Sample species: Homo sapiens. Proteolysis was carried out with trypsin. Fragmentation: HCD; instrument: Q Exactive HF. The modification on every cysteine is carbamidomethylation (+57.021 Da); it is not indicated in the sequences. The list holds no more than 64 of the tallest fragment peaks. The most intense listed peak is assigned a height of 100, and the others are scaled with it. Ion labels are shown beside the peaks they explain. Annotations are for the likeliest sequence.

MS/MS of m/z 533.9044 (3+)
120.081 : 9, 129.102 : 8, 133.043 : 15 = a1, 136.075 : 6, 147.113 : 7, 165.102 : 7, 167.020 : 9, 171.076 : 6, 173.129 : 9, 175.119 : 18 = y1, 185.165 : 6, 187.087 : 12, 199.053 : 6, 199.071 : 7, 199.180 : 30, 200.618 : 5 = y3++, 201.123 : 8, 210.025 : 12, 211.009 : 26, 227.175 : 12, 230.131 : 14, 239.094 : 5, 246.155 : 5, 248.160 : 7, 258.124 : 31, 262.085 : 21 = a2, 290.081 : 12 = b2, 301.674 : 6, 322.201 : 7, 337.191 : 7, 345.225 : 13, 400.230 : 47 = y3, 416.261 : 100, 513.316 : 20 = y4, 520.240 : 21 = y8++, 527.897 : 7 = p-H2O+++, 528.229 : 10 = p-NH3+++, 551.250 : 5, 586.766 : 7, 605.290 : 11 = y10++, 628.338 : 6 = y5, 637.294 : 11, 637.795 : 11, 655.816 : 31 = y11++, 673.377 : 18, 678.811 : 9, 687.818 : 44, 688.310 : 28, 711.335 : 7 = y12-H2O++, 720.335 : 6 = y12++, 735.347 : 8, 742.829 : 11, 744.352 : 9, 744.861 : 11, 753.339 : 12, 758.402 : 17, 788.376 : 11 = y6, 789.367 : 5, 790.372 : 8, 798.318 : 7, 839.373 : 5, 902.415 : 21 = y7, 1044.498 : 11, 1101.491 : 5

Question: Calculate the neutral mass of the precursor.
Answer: M = (m/z − 1.00728) × 3 = 1598.691 Da.

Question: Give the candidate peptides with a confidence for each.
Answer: CETGLHNCDIPQR (99%)